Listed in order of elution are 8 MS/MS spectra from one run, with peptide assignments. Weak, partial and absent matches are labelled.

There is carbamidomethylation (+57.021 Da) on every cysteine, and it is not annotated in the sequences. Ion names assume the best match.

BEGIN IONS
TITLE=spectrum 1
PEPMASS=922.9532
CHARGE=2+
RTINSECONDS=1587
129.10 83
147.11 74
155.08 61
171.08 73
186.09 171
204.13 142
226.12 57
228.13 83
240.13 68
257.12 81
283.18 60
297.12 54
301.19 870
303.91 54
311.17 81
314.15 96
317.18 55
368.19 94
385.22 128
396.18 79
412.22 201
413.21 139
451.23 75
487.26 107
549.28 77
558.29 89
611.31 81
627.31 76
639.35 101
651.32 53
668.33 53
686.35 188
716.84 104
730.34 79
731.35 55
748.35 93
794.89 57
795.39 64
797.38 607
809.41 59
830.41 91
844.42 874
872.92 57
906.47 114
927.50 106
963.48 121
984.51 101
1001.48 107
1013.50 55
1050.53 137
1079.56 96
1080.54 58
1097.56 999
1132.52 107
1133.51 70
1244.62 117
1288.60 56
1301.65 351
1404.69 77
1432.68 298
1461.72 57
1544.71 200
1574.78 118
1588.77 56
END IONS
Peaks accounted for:
- 147.11: y1 +K
- 204.13: y2 +G
- 301.19: y3 +P
- 487.26: y5 +GE
- 558.29: y6 +A
- 686.35: y8 +GA
- 927.50: y10 +P[Oxidation]K
- 984.51: y11 +G
- 1097.56: y12 +P[Oxidation]
- 549.28: y12^2
- 1244.62: y13 +F
- 1301.65: y14 +G
- 651.32: y14^2
- 1432.68: y15 +M
- 716.84: y15^2
- 1588.77: y17 +GV
- 794.89: y17^2
- 830.41: y18^2 +A
- 186.09: b2 +GQ
- 257.12: b3 +A
- 314.15: b4 +G
- 413.21: b5 +V
- 748.35: b8 +MGF
- 1544.71: b17
- 129.10: y1-H2O
- 283.18: y3-H2O
- 412.22: y4-H2O
- 611.31: y7-H2O
- 668.33: y8-H2O
- 1079.56: y12-H2O
- 1080.54: y12-NH3
- 297.12: b4-NH3
- 396.18: b5-NH3
- 730.34: b8-H2O
- 385.22: a5
- 155.08: PG internal
- 171.08: P[Oxidation]G internal
- 228.13: AGV internal
- 795.39: y17^2 isotope
Likeliest peptide: GQAGVMGFP[Oxidation]GP[Oxidation]KGAAGEPGK
Confidence in the match: fair
Other possibilities: n/a

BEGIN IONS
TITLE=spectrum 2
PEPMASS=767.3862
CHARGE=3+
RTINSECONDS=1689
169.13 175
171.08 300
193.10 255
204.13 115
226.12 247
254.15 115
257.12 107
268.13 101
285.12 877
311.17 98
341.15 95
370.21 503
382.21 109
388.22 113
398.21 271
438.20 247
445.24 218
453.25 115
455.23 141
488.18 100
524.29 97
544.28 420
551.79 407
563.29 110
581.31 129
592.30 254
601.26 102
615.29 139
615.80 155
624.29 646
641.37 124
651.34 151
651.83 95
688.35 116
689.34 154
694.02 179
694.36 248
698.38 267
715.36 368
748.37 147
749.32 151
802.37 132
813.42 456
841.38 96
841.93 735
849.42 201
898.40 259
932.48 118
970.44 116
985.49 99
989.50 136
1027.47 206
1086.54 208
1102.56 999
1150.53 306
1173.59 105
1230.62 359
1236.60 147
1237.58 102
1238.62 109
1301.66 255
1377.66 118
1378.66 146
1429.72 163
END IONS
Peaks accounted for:
- 204.13: y2 +GK
- 388.22: y4 +P[Oxidation]A
- 445.24: y5 +G
- 641.37: y7 +PV
- 698.38: y8 +G
- 1102.56: y12
- 551.79: y12^2
- 1173.59: y13 +A
- 1230.62: y14 +G
- 1301.66: y15 +A
- 651.34: y15^2
- 1429.72: y17 +GA
- 715.36: y17^2
- 813.42: y19^2 +PV
- 841.93: y20^2 +G
- 694.02: y24^3
- 748.37: y25^3 +Y
- 370.21: y4-H2O
- 488.18: b5-NH3
- 601.26: b6-NH3
- 193.10: a2
- 254.15: GPV internal
- 257.12: GAAG internal
- 268.13: P[Oxidation]GP internal
- 285.12: P[Oxidation]GN internal
- 311.17: GPVG internal
- 398.21: P[Oxidation]GNI internal
- 453.25: PVGAAG internal
- 455.23: P[Oxidation]GNIG internal
- 694.36: y24^3 isotope
Likeliest peptide: GYP[Oxidation]GNIGPVGAAGAP[Oxidation]GPHGPVGP[Oxidation]AGK
Confidence in the match: fair
Other possibilities: n/a

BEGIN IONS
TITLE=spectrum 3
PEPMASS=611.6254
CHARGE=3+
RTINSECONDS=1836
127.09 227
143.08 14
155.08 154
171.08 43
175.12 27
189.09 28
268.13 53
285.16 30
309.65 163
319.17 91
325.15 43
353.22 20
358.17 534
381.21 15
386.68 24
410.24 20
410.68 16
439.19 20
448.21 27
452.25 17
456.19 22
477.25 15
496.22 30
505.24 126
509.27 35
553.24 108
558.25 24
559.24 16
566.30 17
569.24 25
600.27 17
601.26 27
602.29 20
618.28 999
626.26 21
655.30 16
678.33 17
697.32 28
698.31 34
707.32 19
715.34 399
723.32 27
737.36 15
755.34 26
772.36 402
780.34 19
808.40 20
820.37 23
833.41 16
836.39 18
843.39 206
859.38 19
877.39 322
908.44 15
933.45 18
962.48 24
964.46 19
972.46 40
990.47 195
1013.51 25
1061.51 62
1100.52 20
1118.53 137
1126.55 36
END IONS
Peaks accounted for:
- 175.12: y1 +R
- 319.17: y3 +SG
- 448.21: y4 +E
- 505.24: y5 +G
- 618.28: y6 +P[Oxidation]
- 309.65: y6^2
- 715.34: y7 +P
- 358.17: y7^2
- 772.36: y8 +G
- 386.68: y8^2
- 843.39: y9 +A
- 1013.51: y11 +GL
- 1126.55: y12 +P[Oxidation]
- 155.08: b2 +GP
- 268.13: b3 +P[Oxidation]
- 325.15: b4 +G
- 553.24: b6 +PM
- 707.32: b8 +GP
- 820.37: b9 +P[Oxidation]
- 877.39: b10 +G
- 990.47: b11 +L
- 1061.51: b12 +A
- 1118.53: b13 +G
- 600.27: y6-H2O
- 601.26: y6-NH3
- 697.32: y7-H2O
- 698.31: y7-NH3
- 755.34: y8-NH3
- 859.38: b10-H2O
- 972.46: b11-H2O
- 1100.52: b13-H2O
- 127.09: a2
- 962.48: a11
- 143.08: P[Oxidation]G-CO internal
- 171.08: P[Oxidation]G internal
- 381.21: PP[Oxidation]GL internal
- 452.25: PP[Oxidation]GLA internal
- 456.19: P[Oxidation]GPMG internal
- 496.22: PP[Oxidation]GPM internal
- 509.27: PP[Oxidation]GLAG internal
Likeliest peptide: GPP[Oxidation]GPMGPP[Oxidation]GLAGPP[Oxidation]GESGR
Confidence in the match: fair
Other possibilities: GP[Oxidation]PGPMGPP[Oxidation]GLAGPP[Oxidation]GESGR (speculative)

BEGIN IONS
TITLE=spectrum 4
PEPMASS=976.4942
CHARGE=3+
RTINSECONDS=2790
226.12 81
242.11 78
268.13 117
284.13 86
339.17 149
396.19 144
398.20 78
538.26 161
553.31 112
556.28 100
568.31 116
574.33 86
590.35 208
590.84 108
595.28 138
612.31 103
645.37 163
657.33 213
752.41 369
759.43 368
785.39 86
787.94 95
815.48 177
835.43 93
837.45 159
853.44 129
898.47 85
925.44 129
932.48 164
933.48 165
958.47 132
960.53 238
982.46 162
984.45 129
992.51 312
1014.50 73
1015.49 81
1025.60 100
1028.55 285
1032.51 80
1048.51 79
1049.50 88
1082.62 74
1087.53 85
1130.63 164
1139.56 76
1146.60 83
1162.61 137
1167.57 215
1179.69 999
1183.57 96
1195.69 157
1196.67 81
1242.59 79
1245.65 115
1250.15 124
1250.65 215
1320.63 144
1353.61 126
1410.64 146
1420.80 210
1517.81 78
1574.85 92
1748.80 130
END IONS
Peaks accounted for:
- 574.33: y6
- 645.37: y7 +A
- 815.48: y9 +GI
- 1025.60: y11 +PL
- 1082.62: y12 +G
- 1179.69: y13 +P
- 590.35: y13^2
- 1420.80: y16 +P[Oxidation]GA
- 759.43: y17^2 +P
- 1574.85: y18 +G
- 787.94: y18^2
- 1250.15: y28^2
- 984.45: b11
- 1353.61: b15
- 1410.64: b16 +G
- 1748.80: b20
- 226.12: GAP internal
- 242.11: P[Oxidation]GA internal
- 268.13: GPP[Oxidation] internal
- 284.13: PGE internal
- 339.17: PP[Oxidation]GA internal
- 396.19: QGPP[Oxidation] internal
- 556.28: PGEKGS internal
- 1250.65: y28^2 isotope
Likeliest peptide: GDAGQPGEKGSP[Oxidation]GAQGPP[Oxidation]GAPGPLGIAGITGAR
Confidence in the match: speculative
Other possibilities: n/a

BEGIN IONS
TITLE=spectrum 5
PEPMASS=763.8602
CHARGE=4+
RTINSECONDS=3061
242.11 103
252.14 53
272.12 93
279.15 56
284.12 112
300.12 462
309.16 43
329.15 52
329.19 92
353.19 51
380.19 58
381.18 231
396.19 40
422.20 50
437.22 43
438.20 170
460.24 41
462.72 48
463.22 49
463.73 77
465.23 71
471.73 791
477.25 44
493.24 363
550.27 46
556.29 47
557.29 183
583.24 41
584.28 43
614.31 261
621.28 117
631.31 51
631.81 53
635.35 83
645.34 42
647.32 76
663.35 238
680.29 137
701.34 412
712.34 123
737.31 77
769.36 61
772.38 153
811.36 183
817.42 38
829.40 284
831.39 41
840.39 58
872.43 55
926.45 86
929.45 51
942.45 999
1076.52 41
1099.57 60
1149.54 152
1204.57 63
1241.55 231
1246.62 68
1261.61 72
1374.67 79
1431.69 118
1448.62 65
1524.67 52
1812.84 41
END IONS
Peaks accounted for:
- 329.19: y3 +GPR
- 460.24: y4 +M
- 557.29: y5 +P
- 279.15: y5^2
- 614.31: y6 +G
- 701.34: y7 +S
- 772.38: y8 +A
- 829.40: y9 +G
- 942.45: y10 +P[Oxidation]
- 471.73: y10^2
- 1241.55: y13 +P[Oxidation]GE
- 621.28: y13^2
- 1524.67: y16 +PGE
- 811.36: y17^2 +P
- 663.35: b8
- 817.42: b10 +PG
- 1246.62: b14
- 1374.67: b15 +Q
- 1431.69: b16 +G
- 462.72: y10-H2O^2
- 645.34: b8-H2O
- 635.35: a8
- 242.11: P[Oxidation]GA internal
- 252.14: GPP internal
- 284.12: PGE internal
- 300.12: GEP[Oxidation] internal
- 309.16: GPPG internal
- 329.15: P[Oxidation]GAS internal
- 380.19: PGPQ internal
- 381.18: PPGE internal
- 422.20: P[Oxidation]GPPG internal
- 437.22: PGPQG internal
- 477.25: PPGAPG internal
- 493.24: P[Oxidation]GPPGA internal
- 583.24: PGEP[Oxidation]GE internal
- 584.28: PGPQGF internal
- 463.22: y10-H2O^2 isotope
Likeliest peptide: GLP[Oxidation]GPPGAPGPQGFQGPPGEP[Oxidation]GEP[Oxidation]GASGPMGPR
Confidence in the match: speculative
Other possibilities: GLPGPP[Oxidation]GAPGPQGFQGPPGEP[Oxidation]GEP[Oxidation]GASGPMGPR (speculative)

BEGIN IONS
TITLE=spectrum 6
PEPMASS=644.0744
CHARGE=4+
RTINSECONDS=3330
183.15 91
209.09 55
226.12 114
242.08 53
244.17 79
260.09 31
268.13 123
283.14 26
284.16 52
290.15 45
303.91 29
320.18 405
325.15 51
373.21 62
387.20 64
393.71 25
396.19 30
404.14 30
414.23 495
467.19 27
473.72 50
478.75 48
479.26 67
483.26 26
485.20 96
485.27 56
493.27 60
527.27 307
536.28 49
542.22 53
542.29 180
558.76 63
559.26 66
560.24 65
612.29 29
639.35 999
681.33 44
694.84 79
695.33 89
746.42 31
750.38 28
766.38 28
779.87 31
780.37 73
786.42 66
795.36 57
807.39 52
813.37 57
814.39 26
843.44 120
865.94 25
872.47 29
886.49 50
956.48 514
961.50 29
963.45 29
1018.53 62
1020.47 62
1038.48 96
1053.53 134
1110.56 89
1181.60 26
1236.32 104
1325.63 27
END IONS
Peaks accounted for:
- 244.17: y2 +PK
- 414.23: y4 +P[Oxidation]G
- 485.27: y5 +A
- 542.29: y6 +G
- 639.35: y7 +P
- 320.18: y7^2
- 786.42: y8 +F
- 393.71: y8^2
- 843.44: y9 +G
- 956.48: y10 +P[Oxidation]
- 478.75: y10^2
- 1053.53: y11 +P
- 527.27: y11^2
- 1110.56: y12 +G
- 1181.60: y13 +A
- 1325.63: y15 +GS
- 260.09: b3 +GSD
- 404.14: b5 +GS
- 560.24: b7 +VG
- 813.37: b10 +PVG
- 1038.48: b13 +PAG
- 284.16: y3-NH3
- 242.08: b3-H2O
- 485.20: b6-H2O
- 542.22: b7-H2O
- 795.36: b10-H2O
- 963.45: b12-H2O
- 1020.47: b13-H2O
- 226.12: GPA internal
- 268.13: GPP[Oxidation] internal
- 283.14: GPAG internal
- 325.15: GPP[Oxidation]G internal
- 396.19: PGAP[Oxidation]G internal
- 479.26: PVGPAG internal
- 483.26: PIGSAG internal
- 493.27: PAGPIG internal
Likeliest peptide: GSDGSVGPVGPAGPIGSAGPP[Oxidation]GFPGAP[Oxidation]GPK
Confidence in the match: tentative
Other possibilities: n/a

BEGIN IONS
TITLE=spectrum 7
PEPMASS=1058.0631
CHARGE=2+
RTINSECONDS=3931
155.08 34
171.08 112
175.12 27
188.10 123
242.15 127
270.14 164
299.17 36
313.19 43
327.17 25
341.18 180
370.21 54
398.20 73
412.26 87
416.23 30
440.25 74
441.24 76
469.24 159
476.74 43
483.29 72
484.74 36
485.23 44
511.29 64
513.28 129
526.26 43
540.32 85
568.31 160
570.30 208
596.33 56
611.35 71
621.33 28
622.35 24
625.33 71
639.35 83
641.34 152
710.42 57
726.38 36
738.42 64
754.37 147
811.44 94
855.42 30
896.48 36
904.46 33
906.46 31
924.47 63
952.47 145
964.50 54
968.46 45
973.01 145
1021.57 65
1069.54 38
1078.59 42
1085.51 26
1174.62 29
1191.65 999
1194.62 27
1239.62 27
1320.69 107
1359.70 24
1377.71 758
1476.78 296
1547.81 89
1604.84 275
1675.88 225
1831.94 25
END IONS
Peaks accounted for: no assignments
Likeliest peptide: unassigned

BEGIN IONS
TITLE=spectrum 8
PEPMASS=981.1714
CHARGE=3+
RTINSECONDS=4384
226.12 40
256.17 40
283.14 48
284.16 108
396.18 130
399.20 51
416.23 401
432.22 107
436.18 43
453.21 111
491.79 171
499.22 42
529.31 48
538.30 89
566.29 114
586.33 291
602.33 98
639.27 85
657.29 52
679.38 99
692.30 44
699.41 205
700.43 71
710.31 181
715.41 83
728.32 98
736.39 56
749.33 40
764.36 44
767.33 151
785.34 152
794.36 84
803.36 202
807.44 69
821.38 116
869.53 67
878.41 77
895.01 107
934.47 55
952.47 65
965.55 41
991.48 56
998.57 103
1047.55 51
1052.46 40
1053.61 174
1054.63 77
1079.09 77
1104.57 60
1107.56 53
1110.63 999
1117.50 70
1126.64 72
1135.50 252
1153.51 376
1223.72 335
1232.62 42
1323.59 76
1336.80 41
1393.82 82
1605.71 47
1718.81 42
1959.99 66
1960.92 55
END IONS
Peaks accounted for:
- 416.23: y4
- 529.31: y5 +L
- 586.33: y6 +G
- 699.41: y7 +L
- 869.53: y9 +GI
- 491.79: y10^2 +P[Oxidation]
- 1053.61: y11 +A
- 1110.63: y12 +G
- 1223.72: y13 +L
- 1336.80: y14 +L
- 1393.82: y15 +G
- 895.01: y19^2
- 1079.09: y23^2
- 499.22: b6
- 657.29: b8 +GT
- 728.32: b9 +A
- 785.34: b10 +G
- 1052.46: b13 +PP[Oxidation]G
- 1153.51: b14 +T
- 1323.59: b16 +P[Oxidation]G
- 1605.71: b19 +PQG
- 1718.81: b20 +L
- 399.20: y4-NH3
- 965.55: y10-NH3
- 639.27: b8-H2O
- 710.31: b9-H2O
- 767.33: b10-H2O
- 1135.50: b14-H2O
- 226.12: PQ internal
- 283.14: GPQ internal
- 284.16: P[Oxidation]GI internal
- 453.21: P[Oxidation]GPQG internal
- 566.29: P[Oxidation]GPQGL internal
Likeliest peptide: GPSGEAGTAGPP[Oxidation]GTP[Oxidation]GPQGLLGAP[Oxidation]GILGLPGSR
Confidence in the match: fair
Other possibilities: n/a

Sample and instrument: The sample analysed here came from Homo sapiens. De-epithelialized dermis sequentially extracted with 0.5 M NaCl, 0.08% SDS (not analysed) and 4 M GuHCl; deglycosylation in O18-water, reduction, alkylation, acetone precipitation, trypsin digestion, C18 cleanup; nanoLC Q Exactive Plus DDA top-15, label-free. Conditions of this sample: material: dermis (de-epithelialized skin); extract: 4 M guanidine hydrochloride (integral ECM fraction). The peptides result from digestion with trypsin.